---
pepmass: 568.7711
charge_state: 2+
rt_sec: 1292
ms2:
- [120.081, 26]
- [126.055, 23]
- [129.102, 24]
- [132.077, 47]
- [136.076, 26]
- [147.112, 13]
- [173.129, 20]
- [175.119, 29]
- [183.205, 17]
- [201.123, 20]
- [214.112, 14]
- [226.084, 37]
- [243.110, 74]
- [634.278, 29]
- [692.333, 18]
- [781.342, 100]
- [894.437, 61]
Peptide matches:
1) NQIFSENER, 99%
PTMs: none
Theoretical neutral mass: 1135.5258 Da
Error: +1.6 ppm
Cleavages seen: 4 of 8
Source protein: Sucrase-isomaltase, intestinal (SI, P14410)
Location: 932-940
Residues the ladder does not order: N1-Q2, S5-E8
Assignments: 120.08 immonium F | 175.12 y1 | 226.08 b2-NH3 | 243.11 b2 | 634.28 y5 | 781.34 y6 | 894.44 y7

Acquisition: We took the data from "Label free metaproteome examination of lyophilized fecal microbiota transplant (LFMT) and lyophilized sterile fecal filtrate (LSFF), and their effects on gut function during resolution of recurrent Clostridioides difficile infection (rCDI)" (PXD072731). The sample comes from Homo sapiens. Protein digestion was performed with trypsin. Instrument used: Orbitrap Exploris 480. Fragmentation used: HCD.